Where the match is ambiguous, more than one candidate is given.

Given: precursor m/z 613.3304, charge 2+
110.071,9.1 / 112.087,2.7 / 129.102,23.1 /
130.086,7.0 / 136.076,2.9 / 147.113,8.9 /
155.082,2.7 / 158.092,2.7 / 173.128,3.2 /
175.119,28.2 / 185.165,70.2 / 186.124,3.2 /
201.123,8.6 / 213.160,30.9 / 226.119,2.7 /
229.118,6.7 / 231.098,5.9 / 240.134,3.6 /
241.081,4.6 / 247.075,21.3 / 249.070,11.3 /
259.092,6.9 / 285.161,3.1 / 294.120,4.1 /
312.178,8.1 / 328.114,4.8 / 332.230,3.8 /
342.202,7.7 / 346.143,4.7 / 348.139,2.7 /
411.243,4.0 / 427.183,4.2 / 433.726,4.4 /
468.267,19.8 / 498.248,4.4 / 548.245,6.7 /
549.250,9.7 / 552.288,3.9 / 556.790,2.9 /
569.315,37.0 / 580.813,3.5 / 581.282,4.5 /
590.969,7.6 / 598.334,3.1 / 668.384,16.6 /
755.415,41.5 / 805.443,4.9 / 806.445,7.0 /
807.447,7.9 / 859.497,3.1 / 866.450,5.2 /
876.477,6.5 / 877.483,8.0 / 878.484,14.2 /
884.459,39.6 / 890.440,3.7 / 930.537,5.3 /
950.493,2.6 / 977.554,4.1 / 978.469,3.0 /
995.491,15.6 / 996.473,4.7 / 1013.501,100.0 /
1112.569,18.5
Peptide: IVEESVTGVHR
Confidence in the match: very high
Other candidates: -
PTMs: none | Calculated monoisotopic mass: 1224.6463 Da | Precursor error: -0.0 ppm | Intensity explained: 70% | Neutral mass: 1224.646 Da
Peak annotations: y9 = 1013.501 | a2 = 185.165 | y7 = 755.415 | y8 = 884.459 | y5 = 569.315 | b2 = 213.160 | y1 = 175.119 | y4 = 468.267 | y10 = 1112.569 | y6 = 668.384 | y9-H2O = 995.491 | immonium H = 110.071 | internal-VT = 201.123 | y2 = 312.178 | b3 = 342.202 | internal-EE = 259.092 | internal-VE = 229.118 | internal-EE-CO = 231.098 | y8-H2O = 866.450 | y9-NH3 = 996.473 | internal-EE-H2O = 241.081 | y8-H2O^2 = 433.726 | y9-H2O^2 = 498.248 | y3 = 411.243 | y5-NH3 = 552.288 | internal-VT-CO = 173.128 | y5^2 = 285.161 | y10^2 = 556.790 | y1-NH3 = 158.092 | immonium R-NH3 = 112.087

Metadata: Organism(s): Homo sapiens. Fragmentation mode: HCD.